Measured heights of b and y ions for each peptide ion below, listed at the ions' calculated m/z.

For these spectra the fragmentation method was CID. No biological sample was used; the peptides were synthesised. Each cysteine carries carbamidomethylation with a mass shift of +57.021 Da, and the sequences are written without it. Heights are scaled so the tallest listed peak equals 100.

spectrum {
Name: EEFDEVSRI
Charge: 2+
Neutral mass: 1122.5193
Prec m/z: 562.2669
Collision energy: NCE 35
m/e             Relative [%]    Annotation
-----------------------------------------------
259.09          8.0             b2
288.20          18.0            y2
359.69          3.0             y6 2+
375.24          100.0           y3
406.16          2.0             b3
433.22          20.0            y7 2+
474.30          69.0            y4
496.72          38.0            b8 2+
521.19          3.0             b4
603.35          25.0            y5
650.23          3.0             b5
718.37          24.0            y6
749.30          6.0             b6
836.33          2.0             b7
865.44          21.0            y7
992.43          3.0             b8
}

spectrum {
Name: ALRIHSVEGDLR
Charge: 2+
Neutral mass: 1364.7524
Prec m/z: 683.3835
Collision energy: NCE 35
m/e             Relative [%]    Annotation
-----------------------------------------------
288.20          62.0            y2
341.23          3.0             b3
454.31          1.0             b4
460.25          4.0             y4
539.79          4.0             b10 2+
591.37          3.0             b5
596.33          2.0             b11 2+
775.39          3.0             y7
777.47          2.0             b7
906.52          10.0            b8
912.45          3.0             y8
1025.54         4.0             y9
1078.56         100.0           b10
1191.65         3.0             b11
}

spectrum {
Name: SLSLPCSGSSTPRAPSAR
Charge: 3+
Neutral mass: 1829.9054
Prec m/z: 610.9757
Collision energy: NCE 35
m/e             Relative [%]    Annotation
-----------------------------------------------
201.12          3.0             b2
288.16          3.0             b3
401.24          3.0             b4
515.28          6.0             y10 2+
667.32          2.0             y13 2+
715.84          100.0           y14 2+
772.39          6.0             y15 2+
815.90          38.0            y16 2+
}

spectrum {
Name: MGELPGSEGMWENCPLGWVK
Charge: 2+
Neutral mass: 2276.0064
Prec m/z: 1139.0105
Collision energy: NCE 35
m/e             Relative [%]    Annotation
-----------------------------------------------
431.20          3.5             b4
432.26          3.5             y3
489.28          7.0             y4
672.30          3.5             b7
699.42          17.5            y6
801.34          8.8             b8
858.37          3.5             b9
859.45          10.5            y7
875.39          1.8             y15 2+
923.92          100.0           y16 2+
973.49          17.5            y8
980.46          35.1            y17 2+
989.41          10.5            b10
1073.49         3.5             y19 2+
1102.54         19.3            y9
1175.49         7.0             b11
1288.61         28.1            y10
1304.53         7.0             b12
1418.57         5.3             b13
1419.65         8.8             y11
1476.68         26.3            y12
1578.60         8.8             b14
1605.72         7.0             y13
1692.75         3.5             y14
1749.77         3.5             y15
1788.74         3.5             b16
1846.83         28.1            y16
}

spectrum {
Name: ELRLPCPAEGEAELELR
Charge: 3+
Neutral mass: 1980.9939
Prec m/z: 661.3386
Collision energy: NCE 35
m/e             Relative [%]    Annotation
-----------------------------------------------
243.13          2.0             b2
288.20          16.0            y2
305.19          6.0             b5 2+
365.71          2.0             y6 2+
385.20          6.0             b6 2+
399.24          2.0             b3
417.25          27.0            y3
430.23          2.0             y7 2+
433.73          4.0             b7 2+
458.74          5.0             y8 2+
469.25          36.0            b8 2+
512.32          6.0             b4
523.26          9.0             y9 2+
530.33          31.0            y4
533.77          100.0           b9 2+
562.28          15.0            b10 2+
607.31          61.0            y11 2+
609.37          3.0             b5
626.80          50.0            b11 2+
726.84          37.0            b13 2+
730.41          40.0            y6
735.85          9.0             y13 2+
769.40          29.0            b6
783.39          34.0            b14 2+
792.39          4.0             y14 2+
847.91          30.0            b15 2+
859.45          12.0            y7
870.44          7.0             y15 2+
904.45          16.0            b16 2+
916.47          73.0            y8
937.49          7.0             b8
1045.52         28.0            y9
1066.54         7.0             b9
1123.56         1.0             b10
1213.61         6.0             y11
1252.60         1.0             b11
}

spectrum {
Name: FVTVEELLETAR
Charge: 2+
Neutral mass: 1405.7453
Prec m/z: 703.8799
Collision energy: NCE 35
m/e             Relative [%]    Annotation
-----------------------------------------------
246.16          9.0             y2
247.14          12.0            b2
347.20          34.0            y3
348.19          16.0            b3
447.26          5.0             b4
476.25          100.0           y4
576.30          7.0             b5
589.33          57.0            y5
630.35          1.0             y11 2+
818.43          24.0            b7
831.46          35.0            y7
931.51          38.0            b8
960.50          64.0            y8
1059.57         18.0            y9
1060.56         27.0            b9
1160.62         56.0            y10
1161.60         42.0            b10
1232.64         2.0             b11
}

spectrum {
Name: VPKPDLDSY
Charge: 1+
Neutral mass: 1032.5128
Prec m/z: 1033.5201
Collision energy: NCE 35
m/e             Relative [%]    Annotation
-----------------------------------------------
325.22          3.0             b3
422.28          2.0             b4
497.22          2.0             y4
537.30          10.0            b5
612.25          1.0             y5
650.39          19.0            b6
709.30          100.0           y6
765.41          54.0            b7
837.40          62.0            y7
852.45          25.0            b8
934.45          27.0            y8
}

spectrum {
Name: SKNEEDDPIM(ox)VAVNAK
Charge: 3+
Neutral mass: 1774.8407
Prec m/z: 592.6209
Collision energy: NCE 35
m/e             Relative [%]    Annotation
-----------------------------------------------
216.13          3.0             b2
218.15          2.0             y2
301.19          2.0             y6 2+
330.18          2.0             b3
332.19          6.0             y3
374.70          43.0            y7 2+
409.66          2.0             b7 2+
431.26          28.0            y4
458.19          15.0            b8 2+
459.22          7.0             b4
479.77          41.0            y9 2+
502.30          43.0            y5
514.73          37.0            b9 2+
537.29          14.0            y10 2+
588.26          1.0             b5
601.37          50.0            y6
637.78          38.0            b11 2+
659.32          6.0             y12 2+
673.30          25.0            b12 2+
703.29          9.0             b6
722.83          10.0            b13 2+
723.84          4.0             y13 2+
748.40          100.0           y7
779.86          6.0             b14 2+
780.86          10.0            y14 2+
815.37          5.0             b15 2+
818.32          20.0            b7
861.49          2.0             y8
915.37          8.0             b8
1028.45         22.0            b9
1175.49         2.0             b10
}

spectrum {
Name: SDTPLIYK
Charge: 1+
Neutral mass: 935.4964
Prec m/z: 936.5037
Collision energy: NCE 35
m/e             Relative [%]    Annotation
-----------------------------------------------
310.18          6.0             y2
423.26          15.0            y3
514.25          15.0            b5
536.34          3.0             y4
627.33          21.0            b6
633.40          43.0            y5
734.44          100.0           y6
790.40          16.0            b7
}

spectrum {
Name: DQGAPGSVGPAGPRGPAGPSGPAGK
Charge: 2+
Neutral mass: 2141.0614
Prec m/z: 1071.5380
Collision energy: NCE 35
m/e             Relative [%]    Annotation
-----------------------------------------------
372.15          5.0             b4
429.25          3.0             y5
516.28          2.0             y6
613.33          6.0             y7
652.82          2.0             b15 2+
670.35          11.0            y8
687.37          3.0             y16 2+
712.33          1.0             b8
715.88          6.0             y17 2+
765.41          4.0             y18 2+
769.35          1.0             b9
808.93          5.0             y19 2+
837.44          2.0             y20 2+
838.44          5.0             y10
885.93          100.0           b21 2+
895.46          7.0             y11
921.48          8.0             y22 2+
934.46          1.0             b22 2+
937.44          2.0             b11
950.00          26.0            y23 2+
969.97          3.0             b23 2+
994.46          2.0             b12
998.49          10.0            b24 2+
1014.02         83.0            y24 2+
1051.56         3.0             y12
1148.62         8.0             y13
1205.64         15.0            y14
1247.61         4.0             b14
1276.68         2.0             y15
1304.63         4.0             b15
1373.73         13.0            y16
1401.69         1.0             b16
1430.75         30.0            y17
1472.72         10.0            b17
1529.75         11.0            b18
1616.85         2.0             y19
1673.87         1.0             y20
1713.83         3.0             b20
1770.92         13.0            y21
}